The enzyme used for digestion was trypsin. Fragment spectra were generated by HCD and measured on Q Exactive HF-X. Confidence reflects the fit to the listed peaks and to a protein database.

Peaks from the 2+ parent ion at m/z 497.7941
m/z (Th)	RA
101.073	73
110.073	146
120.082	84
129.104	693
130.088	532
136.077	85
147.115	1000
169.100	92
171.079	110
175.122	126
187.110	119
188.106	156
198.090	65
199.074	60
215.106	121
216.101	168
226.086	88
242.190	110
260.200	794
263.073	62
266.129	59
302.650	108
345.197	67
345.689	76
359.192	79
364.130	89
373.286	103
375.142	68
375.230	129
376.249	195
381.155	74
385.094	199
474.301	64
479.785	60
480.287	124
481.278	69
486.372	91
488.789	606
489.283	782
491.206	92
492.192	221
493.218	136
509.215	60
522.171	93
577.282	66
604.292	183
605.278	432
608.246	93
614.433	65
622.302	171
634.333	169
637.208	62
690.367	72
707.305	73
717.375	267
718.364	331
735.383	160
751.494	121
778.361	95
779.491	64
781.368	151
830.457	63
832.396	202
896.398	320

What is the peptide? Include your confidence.
QDHQLILK
ID confidence: secure, 99%

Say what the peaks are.
101.073 (a1); 110.073 (H immonium); 129.104 (y1-H2O); 130.088 (y1-NH3); 147.115 (y1); 216.101 (a2); 226.086 (b2-H2O); 242.190 (y2-H2O); 260.200 (y2); 266.129 (int HQ); 302.650 (b5-H2O++); 359.192 (b6-H2O++); 364.130 (b3-NH3); 373.286 (y3); 376.249 (y6++); 381.155 (b3); 486.372 (y4); 488.789 (prec-H2O++); 489.283 (prec-NH3++); 491.206 (b4-H2O); 492.192 (b4-NH3); 509.215 (b4); 604.292 (b5-H2O); 605.278 (b5-NH3); 614.433 (y5); 622.302 (b5); 717.375 (b6-H2O); 718.364 (b6-NH3); 735.383 (b6); 751.494 (y6); 830.457 (b7-H2O)
Looks chimeric with: VDM(ox)C(cam)VDLK/2 at m/z 498.24, with 215.106 (b2); 375.230 (y3); 474.301 (y4); 634.333 (y5); 781.368 (y6); 896.398 (y7)